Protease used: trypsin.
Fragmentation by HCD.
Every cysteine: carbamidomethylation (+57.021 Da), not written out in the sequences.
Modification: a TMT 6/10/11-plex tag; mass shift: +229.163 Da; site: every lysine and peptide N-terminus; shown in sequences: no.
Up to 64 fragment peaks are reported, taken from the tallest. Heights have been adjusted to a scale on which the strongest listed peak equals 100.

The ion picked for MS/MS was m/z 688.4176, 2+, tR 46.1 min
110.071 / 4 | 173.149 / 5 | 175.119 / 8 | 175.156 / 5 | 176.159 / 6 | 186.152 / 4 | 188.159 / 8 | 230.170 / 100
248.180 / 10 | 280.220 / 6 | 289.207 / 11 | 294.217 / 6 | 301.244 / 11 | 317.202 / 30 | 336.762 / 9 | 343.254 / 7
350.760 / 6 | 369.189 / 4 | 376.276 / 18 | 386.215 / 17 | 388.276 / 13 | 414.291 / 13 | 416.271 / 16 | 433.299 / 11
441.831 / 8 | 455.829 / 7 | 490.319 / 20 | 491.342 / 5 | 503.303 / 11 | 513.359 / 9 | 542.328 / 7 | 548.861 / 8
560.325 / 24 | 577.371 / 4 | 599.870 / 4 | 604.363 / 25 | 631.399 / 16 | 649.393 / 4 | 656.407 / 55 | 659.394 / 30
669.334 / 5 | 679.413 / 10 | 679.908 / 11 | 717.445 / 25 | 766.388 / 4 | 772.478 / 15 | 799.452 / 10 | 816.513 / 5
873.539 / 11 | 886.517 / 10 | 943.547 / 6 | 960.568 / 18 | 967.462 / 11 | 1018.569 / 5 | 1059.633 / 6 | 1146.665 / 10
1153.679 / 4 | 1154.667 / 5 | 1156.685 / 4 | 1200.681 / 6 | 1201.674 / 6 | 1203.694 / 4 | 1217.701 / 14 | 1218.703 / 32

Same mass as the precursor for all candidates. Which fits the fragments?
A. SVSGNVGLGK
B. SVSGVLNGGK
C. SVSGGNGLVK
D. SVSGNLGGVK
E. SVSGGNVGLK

B, namely SVSGVLNGGK.

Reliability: 0.99
Fragment matches: 230.170 tag ion, 289.207 a1, 317.202 b1, 376.276 y1, 388.276 a2, 416.271 b2, 433.299 y2, 490.319 y3, 503.303 b3, 560.325 b4, 604.363 y4, 631.399 a5, 659.394 b5, 679.413 parent-H2O 2+, 679.908 parent-NH3 2+, 717.445 y5, 772.478 b6, 816.513 y6, 873.539 y7, 886.517 b7, 943.547 b8, 960.568 y8, 1059.633 y9